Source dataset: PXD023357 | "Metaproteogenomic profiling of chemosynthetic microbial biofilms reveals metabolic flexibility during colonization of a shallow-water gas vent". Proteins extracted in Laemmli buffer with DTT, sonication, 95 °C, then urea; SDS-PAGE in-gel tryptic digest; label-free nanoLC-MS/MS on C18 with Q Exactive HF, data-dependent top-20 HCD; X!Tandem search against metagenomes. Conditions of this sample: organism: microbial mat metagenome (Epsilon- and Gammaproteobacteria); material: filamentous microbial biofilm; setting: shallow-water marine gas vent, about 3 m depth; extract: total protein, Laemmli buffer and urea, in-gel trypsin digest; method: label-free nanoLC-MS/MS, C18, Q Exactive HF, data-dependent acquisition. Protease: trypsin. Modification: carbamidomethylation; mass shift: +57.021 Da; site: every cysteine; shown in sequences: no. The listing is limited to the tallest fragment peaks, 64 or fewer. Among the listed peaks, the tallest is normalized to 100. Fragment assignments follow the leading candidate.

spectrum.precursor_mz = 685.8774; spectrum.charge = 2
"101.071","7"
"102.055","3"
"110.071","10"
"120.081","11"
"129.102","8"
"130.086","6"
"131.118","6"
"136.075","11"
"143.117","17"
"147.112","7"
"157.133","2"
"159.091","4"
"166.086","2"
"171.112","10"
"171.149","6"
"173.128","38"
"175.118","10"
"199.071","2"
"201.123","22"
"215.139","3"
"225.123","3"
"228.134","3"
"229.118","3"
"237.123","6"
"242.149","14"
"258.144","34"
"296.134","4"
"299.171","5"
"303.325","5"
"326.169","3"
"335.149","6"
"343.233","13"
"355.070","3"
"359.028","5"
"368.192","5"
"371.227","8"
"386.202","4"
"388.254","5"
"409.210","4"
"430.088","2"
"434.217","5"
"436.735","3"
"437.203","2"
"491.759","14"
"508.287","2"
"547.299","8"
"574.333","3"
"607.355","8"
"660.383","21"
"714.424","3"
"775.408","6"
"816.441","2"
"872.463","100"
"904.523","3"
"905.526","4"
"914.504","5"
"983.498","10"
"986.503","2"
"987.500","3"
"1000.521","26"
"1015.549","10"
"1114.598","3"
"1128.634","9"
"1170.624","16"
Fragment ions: 175.118 y1 +R | 335.149 y2 +C | 434.217 y3 +V | 547.299 y4 +L | 660.383 y5 +I | 775.408 y6 +D | 872.463 y7 +P | 436.735 y7²⁺ | 1000.521 y8 +Q | 1170.624 y10 +GL | 201.123 b2 +SI | 258.144 b3 +G | 371.227 b4 +L | 983.498 y8-NH3 | 491.759 y8-H2O²⁺ | 173.128 a2 | 343.233 a4 | 143.117 internal IG-CO | 171.112 internal IG | 229.118 internal DI | 242.149 internal LQ | 299.171 internal GLQ | 326.169 internal PDI | 101.071 imm Q
Likeliest peptide: SIGLQPDILVCR, 99%
PTMs: only the fixed ones | Molecular formula: C59H103N17O18S | Calculated mass: 1369.7388 Da | Share of listed intensity explained: 68% | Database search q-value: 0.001 | Residues the ladder does not order: S1-I2